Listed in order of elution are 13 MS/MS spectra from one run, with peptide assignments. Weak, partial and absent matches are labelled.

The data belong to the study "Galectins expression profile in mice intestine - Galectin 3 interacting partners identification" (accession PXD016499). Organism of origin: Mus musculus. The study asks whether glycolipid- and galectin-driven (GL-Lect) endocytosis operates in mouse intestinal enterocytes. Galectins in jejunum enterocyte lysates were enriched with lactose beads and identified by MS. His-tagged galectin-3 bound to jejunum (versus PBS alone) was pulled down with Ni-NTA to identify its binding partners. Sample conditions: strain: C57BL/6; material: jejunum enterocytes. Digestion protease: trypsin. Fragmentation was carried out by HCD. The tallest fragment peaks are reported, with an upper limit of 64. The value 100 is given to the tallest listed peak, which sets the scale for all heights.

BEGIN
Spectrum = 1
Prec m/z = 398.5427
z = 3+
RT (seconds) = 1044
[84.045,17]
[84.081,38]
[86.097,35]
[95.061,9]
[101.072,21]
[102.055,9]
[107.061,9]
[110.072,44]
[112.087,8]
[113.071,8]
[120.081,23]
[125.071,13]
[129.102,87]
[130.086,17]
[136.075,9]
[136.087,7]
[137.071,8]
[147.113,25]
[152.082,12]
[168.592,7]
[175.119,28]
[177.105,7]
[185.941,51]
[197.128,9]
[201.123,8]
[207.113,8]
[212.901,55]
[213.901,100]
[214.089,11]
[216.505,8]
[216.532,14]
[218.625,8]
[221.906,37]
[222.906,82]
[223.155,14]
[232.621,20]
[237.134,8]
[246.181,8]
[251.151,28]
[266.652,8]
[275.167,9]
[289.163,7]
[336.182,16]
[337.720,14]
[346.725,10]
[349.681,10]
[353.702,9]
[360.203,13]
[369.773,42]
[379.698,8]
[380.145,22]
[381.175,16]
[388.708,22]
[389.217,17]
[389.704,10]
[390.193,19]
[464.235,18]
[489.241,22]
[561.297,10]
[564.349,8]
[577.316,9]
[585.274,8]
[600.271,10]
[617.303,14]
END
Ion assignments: 175.119 (y1); 289.163 (y2); 360.203 (y3); 489.241 (y4); 617.303 (y5); 336.182 (b2); 168.592 (b2^2); 464.235 (b3); 232.621 (b3^2); 577.316 (b4); 600.271 (y5-NH3); 84.045 (E-H2O immonium); 86.097 (L/I immonium); 101.072 (Q immonium); 102.055 (E immonium); 110.072 (H immonium); 112.087 (R-NH3 immonium)
Peptide call: (+42.01)-RHQLQEANR
Posterior probability: 50%
Could also be: n/a

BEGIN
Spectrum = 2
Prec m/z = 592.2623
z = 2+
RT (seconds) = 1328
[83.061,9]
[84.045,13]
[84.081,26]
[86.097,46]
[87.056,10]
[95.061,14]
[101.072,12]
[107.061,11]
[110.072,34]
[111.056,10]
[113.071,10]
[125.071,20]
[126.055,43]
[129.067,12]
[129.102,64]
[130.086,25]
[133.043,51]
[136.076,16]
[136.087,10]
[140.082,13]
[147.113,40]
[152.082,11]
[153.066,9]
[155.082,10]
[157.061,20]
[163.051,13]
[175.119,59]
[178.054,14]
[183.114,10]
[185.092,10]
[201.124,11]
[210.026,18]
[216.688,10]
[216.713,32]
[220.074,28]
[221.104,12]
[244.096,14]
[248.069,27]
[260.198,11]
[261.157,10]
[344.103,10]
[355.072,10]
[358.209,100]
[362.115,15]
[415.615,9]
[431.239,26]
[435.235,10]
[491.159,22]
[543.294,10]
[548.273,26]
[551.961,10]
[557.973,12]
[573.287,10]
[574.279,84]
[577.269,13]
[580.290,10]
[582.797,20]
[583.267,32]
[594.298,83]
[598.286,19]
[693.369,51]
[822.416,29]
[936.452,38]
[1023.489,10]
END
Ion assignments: 175.119 (y1); 431.239 (y3); 594.298 (y4); 693.369 (y5); 822.416 (y6); 936.452 (y7); 1023.489 (y8); 248.069 (b2); 362.115 (b3); 491.159 (b4); 577.269 (y4-NH3); 344.103 (b3-H2O); 133.043 (a1); 220.074 (a2); 583.267 (prec-H2O^2); 84.045 (E-H2O immonium); 87.056 (N immonium); 101.072 (Q immonium); 136.076 (Y immonium)
Peptide call: C(+57.02)SNEVYQQR
Posterior probability: 99%
Could also be: n/a

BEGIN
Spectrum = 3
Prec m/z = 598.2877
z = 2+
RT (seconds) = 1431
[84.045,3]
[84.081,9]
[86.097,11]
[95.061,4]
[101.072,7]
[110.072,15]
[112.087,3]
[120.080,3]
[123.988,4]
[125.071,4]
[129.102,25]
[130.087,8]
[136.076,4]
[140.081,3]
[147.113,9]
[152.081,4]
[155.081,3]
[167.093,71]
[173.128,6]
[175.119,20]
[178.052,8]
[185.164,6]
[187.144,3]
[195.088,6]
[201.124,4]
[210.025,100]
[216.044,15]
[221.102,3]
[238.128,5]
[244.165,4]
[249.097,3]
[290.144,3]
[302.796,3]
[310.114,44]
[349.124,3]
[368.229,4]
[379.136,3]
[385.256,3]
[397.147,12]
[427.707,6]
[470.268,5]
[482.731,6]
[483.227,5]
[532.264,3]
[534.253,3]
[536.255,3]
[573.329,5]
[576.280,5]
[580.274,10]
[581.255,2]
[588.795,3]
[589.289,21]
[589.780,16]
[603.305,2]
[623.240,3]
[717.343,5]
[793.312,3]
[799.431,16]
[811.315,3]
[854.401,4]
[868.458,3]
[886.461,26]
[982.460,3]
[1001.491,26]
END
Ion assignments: 175.119 (y1); 385.256 (y3); 573.329 (y5); 799.431 (y7); 886.461 (y8); 1001.491 (y9); 195.088 (b2); 310.114 (b3); 397.147 (b4); 623.240 (b6); 811.315 (b8); 368.229 (y3-NH3); 868.458 (y8-H2O); 379.136 (b4-H2O); 793.312 (b8-H2O); 167.093 (a2); 589.289 (prec-H2O^2); 589.780 (prec-NH3^2); 84.045 (E-H2O immonium); 86.097 (L/I immonium); 110.072 (H immonium); 112.087 (R-NH3 immonium)
Peptide call: GHDSPETSPIR
Posterior probability: 99%
Could also be: n/a

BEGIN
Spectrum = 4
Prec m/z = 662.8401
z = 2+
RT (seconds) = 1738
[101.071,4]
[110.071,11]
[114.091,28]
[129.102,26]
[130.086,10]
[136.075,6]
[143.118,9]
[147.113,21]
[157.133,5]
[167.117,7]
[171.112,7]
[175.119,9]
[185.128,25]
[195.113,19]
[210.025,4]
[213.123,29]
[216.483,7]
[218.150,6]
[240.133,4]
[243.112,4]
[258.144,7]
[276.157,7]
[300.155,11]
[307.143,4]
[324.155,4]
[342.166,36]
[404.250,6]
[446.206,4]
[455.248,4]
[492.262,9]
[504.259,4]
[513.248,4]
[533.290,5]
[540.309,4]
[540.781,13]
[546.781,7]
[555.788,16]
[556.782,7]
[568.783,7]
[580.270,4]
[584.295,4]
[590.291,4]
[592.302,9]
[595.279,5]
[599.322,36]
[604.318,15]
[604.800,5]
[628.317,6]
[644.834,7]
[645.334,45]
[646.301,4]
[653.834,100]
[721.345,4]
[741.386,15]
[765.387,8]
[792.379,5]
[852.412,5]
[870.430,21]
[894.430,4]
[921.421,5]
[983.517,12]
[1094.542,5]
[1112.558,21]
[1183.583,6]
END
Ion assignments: 147.113 (y1); 276.157 (y2); 404.250 (y3); 533.290 (y4); 741.386 (y6); 870.430 (y7); 983.517 (y8); 492.262 (y8^2); 1112.558 (y9); 556.782 (y9^2); 1183.583 (y10); 592.302 (y10^2); 213.123 (b2); 342.166 (b3); 455.248 (b4); 584.295 (b5); 721.345 (b6); 792.379 (b7); 921.421 (b8); 129.102 (y1-H2O); 130.086 (y1-NH3); 258.144 (y2-H2O); 852.412 (y7-H2O); 1094.542 (y9-H2O); 195.113 (b2-H2O); 324.155 (b3-H2O); 114.091 (a1); 185.128 (a2); 653.834 (prec-H2O^2); 110.071 (H immonium)
Peptide call: (+42.01)-VAEIEHAEKEK
Posterior probability: 80%
Could also be: n/a

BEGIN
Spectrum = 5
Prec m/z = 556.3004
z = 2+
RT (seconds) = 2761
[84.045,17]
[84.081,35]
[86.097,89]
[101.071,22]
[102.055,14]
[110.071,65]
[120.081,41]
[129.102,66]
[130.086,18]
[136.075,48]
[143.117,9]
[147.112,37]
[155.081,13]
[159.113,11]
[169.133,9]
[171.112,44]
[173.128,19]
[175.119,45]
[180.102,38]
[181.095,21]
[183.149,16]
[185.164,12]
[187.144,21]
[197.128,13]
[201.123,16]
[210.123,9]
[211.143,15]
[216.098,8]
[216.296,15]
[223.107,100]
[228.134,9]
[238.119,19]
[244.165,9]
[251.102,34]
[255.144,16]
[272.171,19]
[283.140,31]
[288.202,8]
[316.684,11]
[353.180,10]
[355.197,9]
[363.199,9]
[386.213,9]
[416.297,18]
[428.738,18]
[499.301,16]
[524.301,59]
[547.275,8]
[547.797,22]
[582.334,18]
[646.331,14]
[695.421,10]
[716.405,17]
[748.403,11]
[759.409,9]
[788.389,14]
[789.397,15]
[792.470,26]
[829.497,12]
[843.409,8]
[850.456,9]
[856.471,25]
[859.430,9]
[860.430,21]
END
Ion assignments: 175.119 (y1); 272.171 (y2); 386.213 (y4); 646.331 (y6); 759.409 (y7); 856.471 (y8); 428.738 (y8^2); 353.180 (b4); 255.144 (y2-NH3); 238.119 (b3-H2O); 228.134 (a3); 86.097 (L/I immonium); 136.075 (Y immonium)
Peptide call: (+26.02)-ASAPLPYGGPR
Posterior probability: 80%
Could also be: n/a

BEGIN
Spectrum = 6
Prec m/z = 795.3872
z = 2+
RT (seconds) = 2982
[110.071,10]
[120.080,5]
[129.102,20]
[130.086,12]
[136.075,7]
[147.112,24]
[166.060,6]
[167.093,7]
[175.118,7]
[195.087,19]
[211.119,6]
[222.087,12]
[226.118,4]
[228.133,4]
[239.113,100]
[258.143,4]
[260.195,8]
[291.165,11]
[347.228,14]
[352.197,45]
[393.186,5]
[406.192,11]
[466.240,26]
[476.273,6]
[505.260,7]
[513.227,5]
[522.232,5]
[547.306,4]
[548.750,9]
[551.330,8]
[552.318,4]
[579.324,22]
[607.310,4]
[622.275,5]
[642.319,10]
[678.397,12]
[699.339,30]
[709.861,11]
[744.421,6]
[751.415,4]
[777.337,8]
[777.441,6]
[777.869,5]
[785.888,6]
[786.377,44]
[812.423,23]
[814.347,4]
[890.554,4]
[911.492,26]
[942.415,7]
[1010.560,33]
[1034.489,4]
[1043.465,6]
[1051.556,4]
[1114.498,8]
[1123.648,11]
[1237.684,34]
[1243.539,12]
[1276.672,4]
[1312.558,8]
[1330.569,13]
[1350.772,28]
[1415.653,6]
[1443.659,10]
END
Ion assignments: 147.112 (y1); 260.195 (y2); 347.228 (y3); 476.273 (y4); 547.306 (y5); 1034.489 (y9); 709.861 (y12^2); 814.347 (b6); 942.415 (b7); 1043.465 (b8); 522.232 (b8^2); 1114.498 (b9); 1243.539 (b10); 622.275 (b10^2); 1330.569 (b11); 1443.659 (b12); 129.102 (y1-H2O); 130.086 (y1-NH3); 513.227 (b8-H2O^2); 548.750 (b9-H2O^2); 1312.558 (b11-H2O); 1415.653 (a12); 786.377 (prec-H2O^2)
Peptide call: (+42.01)-ELRDEEQTAESIK
Posterior probability: 30%
Could also be: n/a

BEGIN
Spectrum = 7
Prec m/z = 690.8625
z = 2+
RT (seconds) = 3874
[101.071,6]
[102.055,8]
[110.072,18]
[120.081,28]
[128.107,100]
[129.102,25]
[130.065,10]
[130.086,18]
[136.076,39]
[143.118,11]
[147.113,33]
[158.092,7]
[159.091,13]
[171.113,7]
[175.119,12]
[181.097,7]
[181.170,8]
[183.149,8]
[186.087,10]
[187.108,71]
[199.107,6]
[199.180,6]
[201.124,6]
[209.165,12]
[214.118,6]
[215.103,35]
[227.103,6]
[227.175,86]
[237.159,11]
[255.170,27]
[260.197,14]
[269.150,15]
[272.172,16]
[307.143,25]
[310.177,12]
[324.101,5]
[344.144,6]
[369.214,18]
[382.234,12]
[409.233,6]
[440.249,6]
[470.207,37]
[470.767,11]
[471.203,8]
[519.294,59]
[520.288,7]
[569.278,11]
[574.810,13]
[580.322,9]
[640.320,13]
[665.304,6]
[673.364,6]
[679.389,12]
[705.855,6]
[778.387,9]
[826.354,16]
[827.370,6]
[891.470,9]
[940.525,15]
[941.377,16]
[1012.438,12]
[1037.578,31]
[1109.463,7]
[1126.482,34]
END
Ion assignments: 147.113 (y1); 260.197 (y2); 940.525 (y7); 470.767 (y7^2); 1037.578 (y8); 519.294 (y8^2); 215.103 (b2); 344.144 (b3); 129.102 (y1-H2O); 130.086 (y1-NH3); 574.810 (y9-H2O^2); 187.108 (a2); 665.304 (int(PPEH(+57.02)F)); 778.387 (int(PPEH(+57.02)FI)); 102.055 (E immonium); 110.072 (H immonium); 120.081 (F immonium)
Peptide call: DVEPPEH(+57.02)FILK
Posterior probability: 40%
Could also be: DVEPPE(+57.02)HFILK (20%)
These differ only in where the modification sits.

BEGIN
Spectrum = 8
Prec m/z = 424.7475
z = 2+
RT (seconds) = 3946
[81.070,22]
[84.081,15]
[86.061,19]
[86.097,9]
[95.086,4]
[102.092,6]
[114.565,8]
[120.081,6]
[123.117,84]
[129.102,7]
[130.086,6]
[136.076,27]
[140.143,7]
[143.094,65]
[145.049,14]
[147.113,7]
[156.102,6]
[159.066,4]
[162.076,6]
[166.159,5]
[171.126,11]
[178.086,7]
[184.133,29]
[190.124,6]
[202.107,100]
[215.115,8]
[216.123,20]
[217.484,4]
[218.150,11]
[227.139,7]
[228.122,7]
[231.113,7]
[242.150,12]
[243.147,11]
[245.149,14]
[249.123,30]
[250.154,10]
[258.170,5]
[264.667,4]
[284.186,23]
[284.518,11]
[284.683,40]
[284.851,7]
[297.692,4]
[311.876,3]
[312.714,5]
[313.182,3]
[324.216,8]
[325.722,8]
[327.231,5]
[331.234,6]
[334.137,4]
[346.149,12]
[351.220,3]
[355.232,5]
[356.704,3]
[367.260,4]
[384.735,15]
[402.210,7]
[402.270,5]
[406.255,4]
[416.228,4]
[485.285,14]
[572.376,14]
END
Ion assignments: 147.113 (y1); 218.150 (y2); 331.234 (y3); 402.270 (y4); 572.376 (y6); 334.137 (b3); 129.102 (y1-H2O); 130.086 (y1-NH3); 86.061 (a1); 249.123 (a2); 84.081 (K-NH3 immonium); 86.097 (L/I immonium); 136.076 (Y immonium)
Peptide call: (+42.01)-AYGLALAK
Posterior probability: 70%
Could also be: n/a

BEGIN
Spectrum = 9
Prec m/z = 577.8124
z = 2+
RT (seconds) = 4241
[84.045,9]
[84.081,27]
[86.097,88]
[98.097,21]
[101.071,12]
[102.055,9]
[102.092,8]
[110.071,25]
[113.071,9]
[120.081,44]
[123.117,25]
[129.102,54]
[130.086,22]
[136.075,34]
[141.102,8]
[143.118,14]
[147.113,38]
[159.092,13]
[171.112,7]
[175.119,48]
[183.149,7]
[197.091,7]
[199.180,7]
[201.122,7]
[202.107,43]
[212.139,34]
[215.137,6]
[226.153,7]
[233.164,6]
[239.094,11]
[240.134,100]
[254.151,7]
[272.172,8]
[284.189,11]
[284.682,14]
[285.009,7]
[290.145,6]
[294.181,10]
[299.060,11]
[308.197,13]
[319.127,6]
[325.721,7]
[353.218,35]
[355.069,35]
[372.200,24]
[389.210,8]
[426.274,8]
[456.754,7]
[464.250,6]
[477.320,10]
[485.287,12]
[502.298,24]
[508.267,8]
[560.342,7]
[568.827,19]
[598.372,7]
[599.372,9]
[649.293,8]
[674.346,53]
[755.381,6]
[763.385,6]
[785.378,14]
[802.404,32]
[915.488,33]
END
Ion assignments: 175.119 (y1); 290.145 (y2); 389.210 (y3); 502.298 (y4); 674.346 (y6); 802.404 (y7); 915.488 (y8); 240.134 (b2); 353.218 (b3); 785.378 (y7-NH3); 464.250 (b4-NH3); 98.097 (a1); 212.139 (a2); 84.045 (Q-NH3 immonium); 86.097 (L/I immonium); 101.071 (Q immonium)
Peptide call: (+26.02)-VNLQGDIVDR
Posterior probability: 85%
Could also be: n/a

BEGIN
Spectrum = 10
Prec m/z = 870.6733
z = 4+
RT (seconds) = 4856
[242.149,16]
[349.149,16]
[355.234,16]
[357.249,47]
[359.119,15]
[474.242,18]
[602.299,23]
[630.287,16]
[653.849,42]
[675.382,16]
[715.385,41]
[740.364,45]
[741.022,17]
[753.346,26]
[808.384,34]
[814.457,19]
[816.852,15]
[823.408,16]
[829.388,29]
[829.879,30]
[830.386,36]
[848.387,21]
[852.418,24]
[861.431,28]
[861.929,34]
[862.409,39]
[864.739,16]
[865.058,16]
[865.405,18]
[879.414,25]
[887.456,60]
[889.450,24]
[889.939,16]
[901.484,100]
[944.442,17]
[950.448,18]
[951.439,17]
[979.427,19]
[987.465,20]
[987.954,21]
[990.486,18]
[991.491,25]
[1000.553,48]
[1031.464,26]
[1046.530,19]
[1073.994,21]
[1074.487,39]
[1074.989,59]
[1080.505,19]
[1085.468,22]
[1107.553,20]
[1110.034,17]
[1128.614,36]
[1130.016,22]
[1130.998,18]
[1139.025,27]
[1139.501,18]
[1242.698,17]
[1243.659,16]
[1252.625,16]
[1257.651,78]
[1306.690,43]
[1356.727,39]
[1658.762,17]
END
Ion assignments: 357.249 (y3); 1306.690 (y11); 653.849 (y11^2); 889.450 (y15^2); 1046.530 (y18^2); 349.149 (b3); 862.409 (b8); 1074.487 (b10); 1242.698 (y11-CH4SO); 630.287 (b6-NH3); 1658.762 (b30-NH3^2)
Peptide call: GQYQGLSQDPNSLSNLDQDLPNNM(+15.99)IHQVPIK
Posterior probability: 40%
Could also be: n/a

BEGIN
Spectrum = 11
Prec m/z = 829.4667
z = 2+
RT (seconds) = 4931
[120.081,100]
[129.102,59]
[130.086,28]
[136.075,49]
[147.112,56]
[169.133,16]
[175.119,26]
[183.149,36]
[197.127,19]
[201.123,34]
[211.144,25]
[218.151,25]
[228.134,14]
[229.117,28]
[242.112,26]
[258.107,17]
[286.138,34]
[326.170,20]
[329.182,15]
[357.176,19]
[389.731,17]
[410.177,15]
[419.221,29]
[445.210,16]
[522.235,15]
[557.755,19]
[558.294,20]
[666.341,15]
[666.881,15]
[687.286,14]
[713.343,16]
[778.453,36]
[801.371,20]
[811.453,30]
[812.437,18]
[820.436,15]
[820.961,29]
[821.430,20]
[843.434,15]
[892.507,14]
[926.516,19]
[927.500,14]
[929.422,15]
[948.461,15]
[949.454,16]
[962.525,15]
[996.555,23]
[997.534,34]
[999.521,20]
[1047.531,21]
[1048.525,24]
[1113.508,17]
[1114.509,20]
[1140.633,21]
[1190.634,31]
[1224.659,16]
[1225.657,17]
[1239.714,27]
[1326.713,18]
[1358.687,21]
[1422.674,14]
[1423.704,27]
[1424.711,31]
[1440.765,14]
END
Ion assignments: 147.112 (y1); 218.151 (y2); 419.221 (y4); 962.525 (y9); 666.881 (y12^2); 211.144 (b2); 326.170 (b3); 1140.633 (b10); 1239.714 (b11); 1440.765 (b13); 129.102 (y1-H2O); 130.086 (y1-NH3); 201.123 (y2-NH3); 183.149 (a2); 820.961 (prec-NH3^2); 120.081 (F immonium)
Peptide call: (+26.02)-ALDLTRPVTFVSNAK
Posterior probability: 85%
Could also be: n/a

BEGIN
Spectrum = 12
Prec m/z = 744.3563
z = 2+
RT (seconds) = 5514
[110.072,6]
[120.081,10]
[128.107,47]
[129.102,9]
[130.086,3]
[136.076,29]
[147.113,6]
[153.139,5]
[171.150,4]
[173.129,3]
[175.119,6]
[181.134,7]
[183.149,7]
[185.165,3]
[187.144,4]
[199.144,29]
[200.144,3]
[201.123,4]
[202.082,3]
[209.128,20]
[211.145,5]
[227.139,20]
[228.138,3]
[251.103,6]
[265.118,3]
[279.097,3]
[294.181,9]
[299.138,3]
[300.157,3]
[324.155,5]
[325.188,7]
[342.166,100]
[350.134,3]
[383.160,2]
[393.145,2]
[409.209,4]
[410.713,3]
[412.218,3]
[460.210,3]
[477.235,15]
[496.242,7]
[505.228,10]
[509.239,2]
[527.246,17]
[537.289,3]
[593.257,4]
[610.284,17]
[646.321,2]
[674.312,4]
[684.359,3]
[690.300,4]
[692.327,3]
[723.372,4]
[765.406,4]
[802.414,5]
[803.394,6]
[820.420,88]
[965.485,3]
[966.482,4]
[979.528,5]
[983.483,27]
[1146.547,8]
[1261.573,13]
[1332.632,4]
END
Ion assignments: 147.113 (y1); 294.181 (y2); 409.209 (y3); 496.242 (y4); 610.284 (y5); 723.372 (y6); 820.420 (y7); 410.713 (y7^2); 983.483 (y8); 1146.547 (y9); 1261.573 (y10); 227.139 (b2); 342.166 (b3); 505.228 (b4); 129.102 (y1-H2O); 130.086 (y1-NH3); 593.257 (y5-NH3); 802.414 (y7-H2O); 803.394 (y7-NH3); 209.128 (b2-H2O); 324.155 (b3-H2O); 128.107 (a1); 199.144 (a2); 477.235 (a4); 183.149 (int(PI-CO)); 202.082 (int(NS)); 211.145 (int(PI)); 251.103 (int(DY-CO)); 279.097 (int(DY)); 325.188 (int(PIN)); 350.134 (int(ADY)); 412.218 (int(PINS)); 527.246 (int(PINSD)); 674.312 (int(PINSDF)); 120.081 (F immonium); 136.076 (Y immonium)
Peptide call: (+42.01)-LADYYPINSDFK
Posterior probability: 85%
Could also be: n/a

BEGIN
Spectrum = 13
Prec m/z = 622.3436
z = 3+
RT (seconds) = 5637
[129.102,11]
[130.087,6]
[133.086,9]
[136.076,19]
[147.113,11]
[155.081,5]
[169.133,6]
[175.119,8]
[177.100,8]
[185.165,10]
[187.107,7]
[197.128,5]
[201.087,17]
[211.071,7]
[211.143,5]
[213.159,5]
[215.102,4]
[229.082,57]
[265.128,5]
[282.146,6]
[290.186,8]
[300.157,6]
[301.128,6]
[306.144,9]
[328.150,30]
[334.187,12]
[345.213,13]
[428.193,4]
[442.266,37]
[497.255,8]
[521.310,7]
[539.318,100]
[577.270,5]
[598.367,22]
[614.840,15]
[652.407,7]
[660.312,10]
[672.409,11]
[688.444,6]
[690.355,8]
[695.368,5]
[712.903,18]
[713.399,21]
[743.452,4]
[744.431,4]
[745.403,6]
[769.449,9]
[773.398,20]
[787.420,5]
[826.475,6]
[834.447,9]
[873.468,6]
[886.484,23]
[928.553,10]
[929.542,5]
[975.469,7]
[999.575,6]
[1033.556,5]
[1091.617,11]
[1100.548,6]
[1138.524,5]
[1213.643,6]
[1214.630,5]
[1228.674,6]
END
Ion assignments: 147.113 (y1); 345.213 (y3); 442.266 (y4); 539.318 (y5); 652.407 (y6); 928.553 (y8); 1091.617 (y9); 1228.674 (y10); 614.840 (y10^2); 712.903 (y12^2); 769.449 (y13^2); 229.082 (b2); 328.150 (b3); 1100.548 (b9); 1213.643 (b10); 129.102 (y1-H2O); 130.087 (y1-NH3); 521.310 (y5-H2O); 211.071 (b2-H2O); 201.087 (a2); 300.157 (a3); 169.133 (int(PV-CO)); 185.165 (int(VI-CO)); 187.107 (int(DV-CO)); 197.128 (int(PV)); 211.143 (int(IP)); 213.159 (int(VI)); 215.102 (int(DV)); 301.128 (int(HY)); 334.187 (int(PVH)); 660.312 (int(PVHYY)); 773.398 (int(PVHYYL)); 136.076 (Y immonium); 713.399 (y12^2+i)
Peptide call: (+42.01)-ADVIPVHYYLIPPPTK
Posterior probability: 80%
Could also be: n/a